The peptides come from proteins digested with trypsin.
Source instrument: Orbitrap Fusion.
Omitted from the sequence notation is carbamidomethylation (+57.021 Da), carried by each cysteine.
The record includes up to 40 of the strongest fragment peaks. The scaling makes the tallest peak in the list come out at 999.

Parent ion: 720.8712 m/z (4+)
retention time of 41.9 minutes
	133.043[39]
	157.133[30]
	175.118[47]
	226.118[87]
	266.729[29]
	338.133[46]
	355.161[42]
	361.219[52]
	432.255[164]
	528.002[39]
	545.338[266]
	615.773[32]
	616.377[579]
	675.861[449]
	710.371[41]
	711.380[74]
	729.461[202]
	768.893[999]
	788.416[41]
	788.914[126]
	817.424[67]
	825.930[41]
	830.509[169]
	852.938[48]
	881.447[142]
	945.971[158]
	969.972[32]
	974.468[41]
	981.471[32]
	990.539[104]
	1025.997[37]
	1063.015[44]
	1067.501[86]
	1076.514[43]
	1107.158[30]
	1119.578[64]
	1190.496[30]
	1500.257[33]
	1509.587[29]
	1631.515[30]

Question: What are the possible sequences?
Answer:
1) ADIRYEGRLFTVDPQECTIALASVR (99%)

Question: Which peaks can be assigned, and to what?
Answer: C(cam) immonium 133.043 | y1 175.118 | internal PQ 226.118 | internal PQE 355.161 | y3 361.219 | y4 432.255 | y5 545.338 | y6 616.377 | b12(2+) 711.380 | y7 729.461 | b13(2+) 768.893 | b14(2+) 817.424 | y8 830.509 | b15(2+) 881.447 | b16(2+) 945.971 | y9 990.539 | b18-18(2+) 1067.501 | b18(2+) 1076.514 | y10 1119.578

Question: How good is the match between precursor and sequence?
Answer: The theoretical m/z is 720.8723, which gives an error of -1.5 ppm.

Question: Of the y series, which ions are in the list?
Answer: y1, y3, y4, y5, y6, y7, y8, y9 and y10.